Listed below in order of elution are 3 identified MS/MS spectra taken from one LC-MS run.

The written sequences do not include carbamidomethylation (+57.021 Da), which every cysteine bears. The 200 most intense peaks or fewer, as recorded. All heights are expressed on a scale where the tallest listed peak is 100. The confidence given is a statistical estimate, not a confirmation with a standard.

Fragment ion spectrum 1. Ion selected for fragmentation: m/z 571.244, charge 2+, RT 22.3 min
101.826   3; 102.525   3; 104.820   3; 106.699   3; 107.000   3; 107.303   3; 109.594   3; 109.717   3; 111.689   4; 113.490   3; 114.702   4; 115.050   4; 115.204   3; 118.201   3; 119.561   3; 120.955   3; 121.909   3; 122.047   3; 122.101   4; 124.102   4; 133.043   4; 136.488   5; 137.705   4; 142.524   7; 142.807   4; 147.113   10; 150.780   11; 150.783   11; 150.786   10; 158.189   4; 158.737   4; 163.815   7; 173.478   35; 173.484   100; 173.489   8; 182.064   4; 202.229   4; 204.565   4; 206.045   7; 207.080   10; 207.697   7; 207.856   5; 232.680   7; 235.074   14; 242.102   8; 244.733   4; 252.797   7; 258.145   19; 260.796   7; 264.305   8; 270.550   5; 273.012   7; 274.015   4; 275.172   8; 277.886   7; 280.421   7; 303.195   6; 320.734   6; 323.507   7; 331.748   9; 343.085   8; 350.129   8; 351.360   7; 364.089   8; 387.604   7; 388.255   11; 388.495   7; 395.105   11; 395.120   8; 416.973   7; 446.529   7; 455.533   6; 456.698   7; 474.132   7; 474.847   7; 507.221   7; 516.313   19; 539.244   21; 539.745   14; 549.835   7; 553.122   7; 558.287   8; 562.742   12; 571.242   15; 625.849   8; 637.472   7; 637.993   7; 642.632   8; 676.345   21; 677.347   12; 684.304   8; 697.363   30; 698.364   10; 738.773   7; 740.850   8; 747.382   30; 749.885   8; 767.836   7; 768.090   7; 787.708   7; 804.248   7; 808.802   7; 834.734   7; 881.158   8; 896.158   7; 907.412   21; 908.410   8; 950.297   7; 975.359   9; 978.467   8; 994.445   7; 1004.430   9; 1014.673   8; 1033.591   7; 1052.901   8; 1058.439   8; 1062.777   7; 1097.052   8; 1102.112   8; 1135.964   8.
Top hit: M(ox)SCACGALQK
Confidence in the match: 99%
Close rivals: nothing close
Identified fragments: 147.113: y1, 275.172: y2, 388.255: y3, 516.313: y5, 676.345: y6, 747.382: y7, 907.412: y8, 994.445: y9, 235.074: b2, 395.105: b3, 258.145: y2-NH3, 207.080: a2, 539.244: precursor-CH4SO²⁺, 571.242: precursor²⁺, 133.043: immonium C(cam), 539.745: precursor-CH4SO²⁺ iso1, 677.347: y6 iso1, 908.410: y8 iso1

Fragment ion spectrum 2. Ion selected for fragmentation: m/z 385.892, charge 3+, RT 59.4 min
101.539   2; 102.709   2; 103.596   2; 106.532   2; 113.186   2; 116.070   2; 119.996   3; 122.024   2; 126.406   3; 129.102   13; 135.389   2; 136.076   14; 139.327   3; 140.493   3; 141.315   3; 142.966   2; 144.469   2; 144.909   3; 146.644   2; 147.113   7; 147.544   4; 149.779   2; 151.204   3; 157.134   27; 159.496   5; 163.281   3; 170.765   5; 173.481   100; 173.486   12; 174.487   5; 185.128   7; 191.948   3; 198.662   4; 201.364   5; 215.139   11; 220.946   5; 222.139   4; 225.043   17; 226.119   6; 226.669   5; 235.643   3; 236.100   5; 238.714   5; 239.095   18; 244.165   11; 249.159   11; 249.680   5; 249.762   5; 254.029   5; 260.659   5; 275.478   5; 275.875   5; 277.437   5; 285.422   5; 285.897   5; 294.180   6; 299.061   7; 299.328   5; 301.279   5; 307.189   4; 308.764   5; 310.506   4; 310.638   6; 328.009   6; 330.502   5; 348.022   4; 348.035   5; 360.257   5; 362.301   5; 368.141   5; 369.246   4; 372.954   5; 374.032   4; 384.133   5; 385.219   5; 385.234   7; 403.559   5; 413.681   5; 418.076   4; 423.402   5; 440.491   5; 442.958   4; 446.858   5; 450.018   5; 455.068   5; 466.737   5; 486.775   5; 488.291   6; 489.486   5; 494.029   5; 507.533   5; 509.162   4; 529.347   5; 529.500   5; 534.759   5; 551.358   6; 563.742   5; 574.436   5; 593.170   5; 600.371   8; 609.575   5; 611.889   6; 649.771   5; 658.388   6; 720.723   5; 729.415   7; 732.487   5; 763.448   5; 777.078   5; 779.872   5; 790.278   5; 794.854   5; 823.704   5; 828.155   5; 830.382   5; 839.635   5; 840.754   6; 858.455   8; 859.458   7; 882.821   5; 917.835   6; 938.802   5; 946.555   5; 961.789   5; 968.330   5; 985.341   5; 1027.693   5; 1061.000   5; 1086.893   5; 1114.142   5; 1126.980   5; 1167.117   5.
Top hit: LALEELDKPK
Confidence in the match: 90%
Close rivals: nothing close
Identified fragments: 147.113: y1, 244.165: y2, 600.371: y5, 729.415: y6, 858.455: y7, 185.128: b2, 129.102: y1-H2O, 157.134: a2, 859.458: y7 iso1

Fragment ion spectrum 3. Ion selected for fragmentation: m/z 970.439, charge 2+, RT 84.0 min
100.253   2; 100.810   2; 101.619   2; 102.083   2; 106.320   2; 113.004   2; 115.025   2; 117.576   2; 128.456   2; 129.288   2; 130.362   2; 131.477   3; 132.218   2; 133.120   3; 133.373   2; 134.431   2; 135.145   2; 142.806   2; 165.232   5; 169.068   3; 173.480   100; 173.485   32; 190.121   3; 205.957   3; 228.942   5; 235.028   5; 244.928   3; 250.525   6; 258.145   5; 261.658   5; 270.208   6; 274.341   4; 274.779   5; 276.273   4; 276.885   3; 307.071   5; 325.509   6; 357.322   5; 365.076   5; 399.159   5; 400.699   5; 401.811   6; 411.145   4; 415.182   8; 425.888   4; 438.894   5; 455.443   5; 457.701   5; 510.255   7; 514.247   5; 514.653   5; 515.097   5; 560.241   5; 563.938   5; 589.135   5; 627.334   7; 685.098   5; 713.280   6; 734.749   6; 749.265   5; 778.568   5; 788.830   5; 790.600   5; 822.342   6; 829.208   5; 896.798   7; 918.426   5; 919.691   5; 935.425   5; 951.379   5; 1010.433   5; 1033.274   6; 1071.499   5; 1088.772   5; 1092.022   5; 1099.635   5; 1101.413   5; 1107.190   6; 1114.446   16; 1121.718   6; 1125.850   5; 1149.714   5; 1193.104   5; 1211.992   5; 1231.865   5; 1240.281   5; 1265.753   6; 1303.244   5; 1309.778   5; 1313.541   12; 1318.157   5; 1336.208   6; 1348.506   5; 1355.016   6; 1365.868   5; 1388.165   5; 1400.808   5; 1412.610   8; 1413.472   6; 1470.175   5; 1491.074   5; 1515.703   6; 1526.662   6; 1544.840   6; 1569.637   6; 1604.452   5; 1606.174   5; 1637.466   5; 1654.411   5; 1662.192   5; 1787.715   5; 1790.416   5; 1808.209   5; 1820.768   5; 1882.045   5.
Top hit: EAVDIVAQYESAEEACR
Confidence in the match: 90%
Close rivals: nothing close
Identified fragments: 822.342: y7, 951.379: y8, 1114.446: y9, 1313.541: y11, 1412.610: y12, 415.182: b4, 627.334: b6, 510.255: b5-H2O

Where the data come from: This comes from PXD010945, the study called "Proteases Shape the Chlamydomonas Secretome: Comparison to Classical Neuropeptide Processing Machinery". Origin (species): Chlamydomonas reinhardtii. Conditions of this sample: material: soluble secretome of mating gametes; extract: SDS-PAGE gel slice, tryptic digest. Proteolysis was carried out with trypsin. Data were collected with HCD fragmentation on Orbitrap Fusion.